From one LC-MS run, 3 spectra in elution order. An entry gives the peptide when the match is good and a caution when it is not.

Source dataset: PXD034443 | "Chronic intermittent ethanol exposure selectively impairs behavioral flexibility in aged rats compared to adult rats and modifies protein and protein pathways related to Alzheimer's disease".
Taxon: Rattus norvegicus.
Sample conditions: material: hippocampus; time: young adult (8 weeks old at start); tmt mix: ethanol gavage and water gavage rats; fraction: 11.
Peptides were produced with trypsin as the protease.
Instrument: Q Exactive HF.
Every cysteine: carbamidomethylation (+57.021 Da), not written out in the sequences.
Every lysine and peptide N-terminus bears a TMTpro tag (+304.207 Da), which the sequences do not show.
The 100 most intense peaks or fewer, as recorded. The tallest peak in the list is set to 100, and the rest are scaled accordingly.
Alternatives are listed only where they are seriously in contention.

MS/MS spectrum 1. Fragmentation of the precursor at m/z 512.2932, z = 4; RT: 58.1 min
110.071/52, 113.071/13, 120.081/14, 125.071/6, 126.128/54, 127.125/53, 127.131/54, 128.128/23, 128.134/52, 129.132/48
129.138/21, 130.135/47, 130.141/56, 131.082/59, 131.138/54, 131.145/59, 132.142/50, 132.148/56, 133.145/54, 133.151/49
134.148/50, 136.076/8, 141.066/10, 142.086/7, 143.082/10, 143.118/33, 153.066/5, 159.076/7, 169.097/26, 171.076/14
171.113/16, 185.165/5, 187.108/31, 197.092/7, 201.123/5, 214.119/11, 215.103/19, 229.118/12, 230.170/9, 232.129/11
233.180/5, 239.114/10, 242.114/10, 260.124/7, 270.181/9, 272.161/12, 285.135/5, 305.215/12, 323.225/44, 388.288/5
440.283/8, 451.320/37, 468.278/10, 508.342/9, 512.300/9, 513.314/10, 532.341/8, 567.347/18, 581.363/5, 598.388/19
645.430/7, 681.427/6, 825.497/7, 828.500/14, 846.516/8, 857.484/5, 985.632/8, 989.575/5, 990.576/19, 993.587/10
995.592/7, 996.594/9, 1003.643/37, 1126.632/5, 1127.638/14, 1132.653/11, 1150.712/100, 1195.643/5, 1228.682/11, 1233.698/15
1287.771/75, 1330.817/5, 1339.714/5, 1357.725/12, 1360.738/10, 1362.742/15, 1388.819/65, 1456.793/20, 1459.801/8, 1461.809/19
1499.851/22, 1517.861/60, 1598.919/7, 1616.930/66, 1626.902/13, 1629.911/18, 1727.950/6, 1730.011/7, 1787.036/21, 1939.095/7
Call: no peptide assigned

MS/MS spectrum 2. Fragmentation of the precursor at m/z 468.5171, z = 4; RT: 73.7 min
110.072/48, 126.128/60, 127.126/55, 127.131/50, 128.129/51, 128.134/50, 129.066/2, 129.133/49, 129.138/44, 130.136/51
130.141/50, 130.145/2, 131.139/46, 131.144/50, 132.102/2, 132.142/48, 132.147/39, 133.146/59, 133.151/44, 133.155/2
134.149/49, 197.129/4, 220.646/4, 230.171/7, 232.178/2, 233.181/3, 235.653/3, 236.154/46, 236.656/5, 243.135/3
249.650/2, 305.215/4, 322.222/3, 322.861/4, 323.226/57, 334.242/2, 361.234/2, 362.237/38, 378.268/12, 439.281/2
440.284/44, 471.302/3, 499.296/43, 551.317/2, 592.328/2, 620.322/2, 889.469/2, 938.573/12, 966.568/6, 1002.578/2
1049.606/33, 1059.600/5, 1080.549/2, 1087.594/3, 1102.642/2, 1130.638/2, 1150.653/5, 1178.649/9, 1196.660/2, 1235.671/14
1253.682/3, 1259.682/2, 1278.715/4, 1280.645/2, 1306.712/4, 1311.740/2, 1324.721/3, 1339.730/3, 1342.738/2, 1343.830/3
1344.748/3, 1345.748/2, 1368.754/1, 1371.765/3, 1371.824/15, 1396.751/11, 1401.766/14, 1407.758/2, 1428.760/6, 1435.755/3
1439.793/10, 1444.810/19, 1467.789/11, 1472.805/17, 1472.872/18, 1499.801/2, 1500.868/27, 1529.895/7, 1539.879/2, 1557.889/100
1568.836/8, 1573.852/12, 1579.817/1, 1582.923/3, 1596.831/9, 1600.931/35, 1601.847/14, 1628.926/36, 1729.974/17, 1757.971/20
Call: unassigned

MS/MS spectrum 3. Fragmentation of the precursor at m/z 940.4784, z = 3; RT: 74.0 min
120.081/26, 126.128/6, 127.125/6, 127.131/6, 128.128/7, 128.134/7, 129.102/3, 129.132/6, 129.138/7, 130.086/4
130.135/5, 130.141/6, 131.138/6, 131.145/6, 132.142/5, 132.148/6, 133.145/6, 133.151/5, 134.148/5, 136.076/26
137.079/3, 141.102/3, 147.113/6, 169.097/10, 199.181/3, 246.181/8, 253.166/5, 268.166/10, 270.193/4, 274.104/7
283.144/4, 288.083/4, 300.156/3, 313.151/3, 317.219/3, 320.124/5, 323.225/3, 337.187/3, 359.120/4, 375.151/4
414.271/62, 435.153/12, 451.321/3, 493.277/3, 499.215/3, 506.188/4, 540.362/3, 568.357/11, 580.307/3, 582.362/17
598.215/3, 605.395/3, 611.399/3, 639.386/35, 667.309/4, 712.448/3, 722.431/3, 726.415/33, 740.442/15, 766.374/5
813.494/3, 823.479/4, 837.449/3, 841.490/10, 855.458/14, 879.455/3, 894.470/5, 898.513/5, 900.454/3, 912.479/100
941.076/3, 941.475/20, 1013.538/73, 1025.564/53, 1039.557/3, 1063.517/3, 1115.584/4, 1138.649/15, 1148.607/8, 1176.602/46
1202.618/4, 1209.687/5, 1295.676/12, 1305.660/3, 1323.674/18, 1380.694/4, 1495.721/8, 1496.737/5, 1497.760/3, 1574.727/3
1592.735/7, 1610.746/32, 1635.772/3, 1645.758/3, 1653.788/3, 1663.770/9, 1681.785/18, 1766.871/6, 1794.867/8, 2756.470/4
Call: no confident match